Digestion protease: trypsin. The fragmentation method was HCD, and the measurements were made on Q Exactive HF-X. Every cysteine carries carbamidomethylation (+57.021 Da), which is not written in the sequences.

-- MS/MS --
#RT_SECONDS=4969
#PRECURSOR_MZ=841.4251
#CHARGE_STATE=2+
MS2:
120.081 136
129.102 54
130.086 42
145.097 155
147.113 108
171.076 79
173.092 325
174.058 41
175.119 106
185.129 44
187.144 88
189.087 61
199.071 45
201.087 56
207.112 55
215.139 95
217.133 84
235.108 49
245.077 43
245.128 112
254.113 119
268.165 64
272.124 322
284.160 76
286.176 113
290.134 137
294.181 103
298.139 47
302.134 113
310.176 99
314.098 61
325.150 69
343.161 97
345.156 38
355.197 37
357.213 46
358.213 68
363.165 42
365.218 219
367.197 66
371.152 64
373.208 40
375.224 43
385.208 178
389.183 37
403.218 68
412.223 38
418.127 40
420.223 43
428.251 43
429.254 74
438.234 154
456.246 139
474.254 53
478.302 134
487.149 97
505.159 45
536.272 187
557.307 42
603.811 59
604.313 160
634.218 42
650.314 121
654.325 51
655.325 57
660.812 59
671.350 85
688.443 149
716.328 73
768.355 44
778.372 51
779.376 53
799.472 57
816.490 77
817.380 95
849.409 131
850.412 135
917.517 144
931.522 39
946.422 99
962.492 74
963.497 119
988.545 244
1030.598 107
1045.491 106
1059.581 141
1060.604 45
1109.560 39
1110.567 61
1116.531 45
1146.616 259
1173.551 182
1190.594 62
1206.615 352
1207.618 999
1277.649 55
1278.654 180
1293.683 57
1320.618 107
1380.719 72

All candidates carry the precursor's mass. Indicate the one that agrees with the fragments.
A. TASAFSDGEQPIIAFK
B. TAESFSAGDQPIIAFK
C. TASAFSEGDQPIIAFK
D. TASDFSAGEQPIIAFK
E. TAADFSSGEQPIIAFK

Option B: TAESFSAGDQPIIAFK. b and y ions with a match: 7 for A, 14 for B, 9 for C, 7 for D and 7 for E.

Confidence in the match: almost certain, 99%
Fragment annotation:
- F immonium, 120.081
- y1-H2O+, 129.102
- y1-NH3+, 130.086
- a2+, 145.097
- y1+, 147.113
- b2+, 173.092
- y2+, 294.181
- b3+, 302.134
- int(FSAG), 363.165
- y3+, 365.218
- b4-H2O+, 371.152
- y4+, 478.302
- y6+, 688.443
- y7-NH3+, 799.472
- y7+, 816.490
- y8+, 931.522
- y9+, 988.545
- y10+, 1059.581
- y11+, 1146.616
- y12+, 1293.683
- y13+, 1380.719